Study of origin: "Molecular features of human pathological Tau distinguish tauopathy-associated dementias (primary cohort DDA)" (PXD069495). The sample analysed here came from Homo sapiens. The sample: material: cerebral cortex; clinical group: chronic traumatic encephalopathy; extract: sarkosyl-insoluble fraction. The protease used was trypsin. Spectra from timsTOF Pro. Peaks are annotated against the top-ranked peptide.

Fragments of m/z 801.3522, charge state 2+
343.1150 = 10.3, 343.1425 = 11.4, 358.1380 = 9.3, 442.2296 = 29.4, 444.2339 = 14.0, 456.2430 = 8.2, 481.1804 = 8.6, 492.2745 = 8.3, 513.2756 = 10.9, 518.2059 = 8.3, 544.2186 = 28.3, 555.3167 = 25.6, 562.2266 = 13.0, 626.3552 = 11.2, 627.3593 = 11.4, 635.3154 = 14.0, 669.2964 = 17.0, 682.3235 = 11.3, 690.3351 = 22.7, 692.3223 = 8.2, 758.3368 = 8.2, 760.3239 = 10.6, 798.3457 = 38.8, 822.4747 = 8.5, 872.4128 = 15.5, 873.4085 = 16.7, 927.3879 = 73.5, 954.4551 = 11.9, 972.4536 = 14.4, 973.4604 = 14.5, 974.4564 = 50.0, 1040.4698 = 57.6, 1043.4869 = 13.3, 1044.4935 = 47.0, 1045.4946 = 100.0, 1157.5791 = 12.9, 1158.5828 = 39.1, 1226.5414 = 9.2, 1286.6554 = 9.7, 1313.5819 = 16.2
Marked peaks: 669.30 (y5), 798.35 (y6), 927.39 (y7), 1040.47 (y8), 1226.54 (y9), 1313.58 (y10), 562.23 (b5), 358.14 (b4-H2O), 544.22 (b5-H2O)
ID: SNSSWLEEFSMER, very strong
Molecular formula: C68H100N18O25S
Calculated mass: 1600.6828 Da
Error: +4.4 ppm
Matched intensity: 31%
Bond coverage: 6 of 12
Taxon: Homo sapiens